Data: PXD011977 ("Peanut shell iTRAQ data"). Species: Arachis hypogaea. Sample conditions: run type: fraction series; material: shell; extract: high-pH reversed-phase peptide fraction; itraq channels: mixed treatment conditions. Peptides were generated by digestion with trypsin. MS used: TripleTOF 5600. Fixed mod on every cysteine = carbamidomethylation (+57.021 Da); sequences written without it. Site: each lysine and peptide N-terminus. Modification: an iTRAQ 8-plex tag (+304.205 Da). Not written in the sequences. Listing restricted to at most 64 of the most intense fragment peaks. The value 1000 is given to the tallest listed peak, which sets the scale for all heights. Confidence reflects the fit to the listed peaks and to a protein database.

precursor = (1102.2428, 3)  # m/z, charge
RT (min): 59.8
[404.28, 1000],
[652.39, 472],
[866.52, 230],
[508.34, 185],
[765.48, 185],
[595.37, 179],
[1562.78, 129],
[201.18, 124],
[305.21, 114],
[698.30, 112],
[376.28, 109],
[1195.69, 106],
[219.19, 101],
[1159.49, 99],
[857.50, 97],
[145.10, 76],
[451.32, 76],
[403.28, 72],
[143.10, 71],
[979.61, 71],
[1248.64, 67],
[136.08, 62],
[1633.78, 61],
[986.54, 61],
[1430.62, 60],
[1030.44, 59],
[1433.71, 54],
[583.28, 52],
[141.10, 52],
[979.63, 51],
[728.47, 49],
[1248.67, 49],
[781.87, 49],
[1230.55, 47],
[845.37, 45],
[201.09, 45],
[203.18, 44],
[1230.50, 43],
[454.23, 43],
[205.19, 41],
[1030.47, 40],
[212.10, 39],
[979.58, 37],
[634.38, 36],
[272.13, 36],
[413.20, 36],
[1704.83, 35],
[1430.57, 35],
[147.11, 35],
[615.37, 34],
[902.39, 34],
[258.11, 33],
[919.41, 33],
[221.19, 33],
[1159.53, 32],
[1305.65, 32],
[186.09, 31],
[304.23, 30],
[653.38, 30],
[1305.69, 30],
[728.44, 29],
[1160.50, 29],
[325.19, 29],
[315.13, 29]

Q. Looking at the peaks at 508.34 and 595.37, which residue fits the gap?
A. The gap amounts to 87.03; the matching residue is serine (S) at residue mass 87.03.

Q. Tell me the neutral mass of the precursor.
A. Applying (m/z − 1.00728) × 3 yields 3303.707 Da.

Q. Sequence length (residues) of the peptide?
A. Length: 25 residues.

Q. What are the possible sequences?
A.
- VPNLEEDFGQEAAEYLSELTLGSGK - 99%

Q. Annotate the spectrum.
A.
mz,ion
451.32,y1
508.34,y2
595.37,y3
652.39,y4
765.48,y5
866.52,y6
979.61,y7
1195.69,y9
404.28,b1
615.37,b3
728.47,b4
857.50,b5
986.54,b6
1248.64,b8
1305.65,b9
1433.71,b10
1562.78,b11
1633.78,b12
1704.83,b13
634.38,y4-H2O
376.28,a1
186.09,GQ internal
201.09,EA internal
212.10,PN internal
258.11,QE internal
272.13,EAA internal
315.13,GQE internal
325.19,PNL internal
454.23,PNLE internal
698.30,PNLEED internal
136.08,imm. Y
305.21,tag ion

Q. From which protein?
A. Ribonuclease (Ahy_B03g063846, A0A444ZY78), residues 853 to 877 (shared; other genes: 1).